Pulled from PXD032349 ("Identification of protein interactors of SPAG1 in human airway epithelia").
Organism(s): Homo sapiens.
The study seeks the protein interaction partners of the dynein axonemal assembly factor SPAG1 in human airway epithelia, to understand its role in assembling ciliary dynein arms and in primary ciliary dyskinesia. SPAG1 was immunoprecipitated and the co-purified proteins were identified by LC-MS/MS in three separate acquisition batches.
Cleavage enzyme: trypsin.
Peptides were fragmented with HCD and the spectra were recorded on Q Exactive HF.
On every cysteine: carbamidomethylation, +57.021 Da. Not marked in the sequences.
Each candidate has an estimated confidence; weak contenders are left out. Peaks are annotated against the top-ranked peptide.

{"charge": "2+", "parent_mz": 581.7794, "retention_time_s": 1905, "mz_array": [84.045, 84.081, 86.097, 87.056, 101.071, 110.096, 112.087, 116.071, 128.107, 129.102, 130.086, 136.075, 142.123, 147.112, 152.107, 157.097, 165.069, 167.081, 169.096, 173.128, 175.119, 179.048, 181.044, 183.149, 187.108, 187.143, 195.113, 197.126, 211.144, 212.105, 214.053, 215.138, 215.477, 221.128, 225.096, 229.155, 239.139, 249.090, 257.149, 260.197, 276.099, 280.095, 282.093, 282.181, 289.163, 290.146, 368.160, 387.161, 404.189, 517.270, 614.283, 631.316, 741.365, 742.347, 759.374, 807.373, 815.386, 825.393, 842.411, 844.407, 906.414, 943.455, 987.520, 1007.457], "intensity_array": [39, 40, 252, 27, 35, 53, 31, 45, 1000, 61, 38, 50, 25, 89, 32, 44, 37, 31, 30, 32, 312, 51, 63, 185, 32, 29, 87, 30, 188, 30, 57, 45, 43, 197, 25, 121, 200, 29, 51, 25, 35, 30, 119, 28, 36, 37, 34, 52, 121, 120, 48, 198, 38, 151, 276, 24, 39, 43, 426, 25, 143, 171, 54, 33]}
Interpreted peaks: [(175.119, "y(1)"), (290.146, "y(2)"), (517.270, "y(4)"), (631.316, "y(5)"), (906.414, "y(7)"), (1007.457, "y(8)"), (257.149, "b(2)"), (404.189, "b(3)"), (759.374, "b(6)"), (387.161, "y(3)-NH3"), (614.283, "y(5)-NH3"), (842.411, "y(7)-CH4SO"), (943.455, "y(8)-CH4SO"), (239.139, "b(2)-H2O"), (741.365, "b(6)-H2O"), (742.347, "b(6)-NH3"), (128.107, "a(1)"), (229.155, "a(2)"), (249.090, "int TM(+15.99)"), (276.099, "int M(+15.99)Q"), (84.045, "Imm-Q-NH3"), (86.097, "Imm-L/I"), (87.056, "Imm-N"), (101.071, "Imm-Q"), (112.087, "Imm-R-NH3")]
Interpretation: (+42.01)-ITM(+15.99)QNLNDR
Confidence: about even, 45%
Other candidates: (+42.01)-LTM(+15.99)QNLNDR (about even, 45%)